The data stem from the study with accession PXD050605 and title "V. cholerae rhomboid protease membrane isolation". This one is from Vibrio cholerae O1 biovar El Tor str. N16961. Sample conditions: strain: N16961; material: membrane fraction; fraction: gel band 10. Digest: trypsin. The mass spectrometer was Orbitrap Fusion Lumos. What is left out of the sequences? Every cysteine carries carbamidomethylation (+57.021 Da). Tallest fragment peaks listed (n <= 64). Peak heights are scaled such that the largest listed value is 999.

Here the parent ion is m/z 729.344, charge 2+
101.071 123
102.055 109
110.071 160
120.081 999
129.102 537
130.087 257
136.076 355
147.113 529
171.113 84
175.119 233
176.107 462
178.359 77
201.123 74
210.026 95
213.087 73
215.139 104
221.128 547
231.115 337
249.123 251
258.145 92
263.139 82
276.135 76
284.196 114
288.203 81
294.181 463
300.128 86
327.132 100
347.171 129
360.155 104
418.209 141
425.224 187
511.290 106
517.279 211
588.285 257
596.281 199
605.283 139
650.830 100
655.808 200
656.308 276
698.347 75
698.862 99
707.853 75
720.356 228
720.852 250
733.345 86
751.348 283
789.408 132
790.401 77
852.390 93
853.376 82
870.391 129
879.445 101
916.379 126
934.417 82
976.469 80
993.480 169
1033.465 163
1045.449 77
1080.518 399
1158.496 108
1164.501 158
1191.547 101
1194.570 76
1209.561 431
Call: FTESNKYYMFK - 99%
Monoisotopic mass: 1456.6697 Da
Matched intensity: 66%
Cleavages seen: 10 of 10
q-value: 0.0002
Protein: Lipoprotein (VC_0942, Q9KTG0)
Species: Vibrio cholerae
Precursor neutral mass: 1456.673 Da
Order not shown by the fragments: none
Annotated peaks:
| m/z | ion |
|---|---|
| 102.055 | E immonium |
| 120.081 | F immonium |
| 129.102 | y1-H2O |
| 130.087 | y1-NH3 |
| 136.076 | Y immonium |
| 147.113 | y1 |
| 221.128 | a2 |
| 231.115 | b2-H2O |
| 249.123 | b2 |
| 294.181 | y2 |
| 327.132 | internal YY |
| 360.155 | b3-H2O |
| 425.224 | y3 |
| 588.285 | y4 |
| 596.281 | y9-H2O 2+ |
| 605.283 | y9 2+ |
| 655.808 | y10 2+ |
| 656.308 | y10 2+ isotope |
| 751.348 | y5 |
| 852.390 | b7-H2O |
| 853.376 | b7-NH3 |
| 870.391 | b7 |
| 879.445 | y6 |
| 976.469 | y7-NH3 |
| 993.480 | y7 |
| 1033.465 | b8 |
| 1080.518 | y8 |
| 1164.501 | b9 |
| 1191.547 | y9-H2O |
| 1209.561 | y9 |